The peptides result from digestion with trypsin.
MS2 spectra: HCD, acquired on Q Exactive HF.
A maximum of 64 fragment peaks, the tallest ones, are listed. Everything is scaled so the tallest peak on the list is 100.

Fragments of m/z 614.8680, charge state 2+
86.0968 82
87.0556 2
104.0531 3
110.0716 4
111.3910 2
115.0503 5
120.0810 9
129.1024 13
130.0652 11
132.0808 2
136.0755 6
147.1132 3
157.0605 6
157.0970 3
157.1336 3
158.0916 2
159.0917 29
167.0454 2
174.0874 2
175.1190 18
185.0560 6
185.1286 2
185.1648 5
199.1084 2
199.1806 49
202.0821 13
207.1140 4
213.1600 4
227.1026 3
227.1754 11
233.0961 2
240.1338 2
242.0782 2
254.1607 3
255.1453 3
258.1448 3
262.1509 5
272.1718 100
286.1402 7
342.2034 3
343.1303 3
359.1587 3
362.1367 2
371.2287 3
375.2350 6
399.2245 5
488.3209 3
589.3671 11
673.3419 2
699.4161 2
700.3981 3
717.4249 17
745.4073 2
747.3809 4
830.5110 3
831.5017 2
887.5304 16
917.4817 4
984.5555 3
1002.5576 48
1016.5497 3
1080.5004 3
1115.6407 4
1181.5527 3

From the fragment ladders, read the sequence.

The neutral mass of the precursor (m/z 614.8680, 2+) is 1227.721 Da.

In the y series, reading runs from the C-terminus and begins at water plus a proton (19.018):
y1 175.1190: +156.1012 = R
y2 262.1509: +87.0319 = S
y3 375.2350: +113.0841 = L/I
y4 488.3209: +113.0859 = L/I
y5 589.3671: +101.0462 = T
y6 717.4249: +128.0578 = Q
y7 830.5110: +113.0861 = L/I
y8 887.5304: +57.0194 = G
y9 1002.5576: +115.0272 = D
y10 1115.6407: +113.0831 = L/I
Delta (MH+ - last y): 113.09 = L/I

The b series is read from the N-terminus and starts from a proton (1.007):
b2 227.1754: +226.1681 = tentatively L/I + L/I
b3 342.2034: +115.0280 = D
b4 399.2245: +57.0211 = G

Spectrum assigned to IIDGLQTIISR (calc. 1227.719 Da). Note that the steps do not separate L from I.

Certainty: 99%
Annotation:
- 175.1190: y1
- 262.1509: y2
- 375.2350: y3
- 488.3209: y4
- 589.3671: y5
- 717.4249: y6
- 830.5110: y7
- 887.5304: y8
- 1002.5576: y9
- 1115.6407: y10
- 227.1754: b2
- 342.2034: b3
- 399.2245: b4
- 158.0916: y1-NH3
- 699.4161: y6-H2O
- 700.3981: y6-NH3
- 984.5555: y9-H2O
- 199.1806: a2
- 371.2287: a4
- 286.1402: internal IDG
- 86.0968: immonium L/I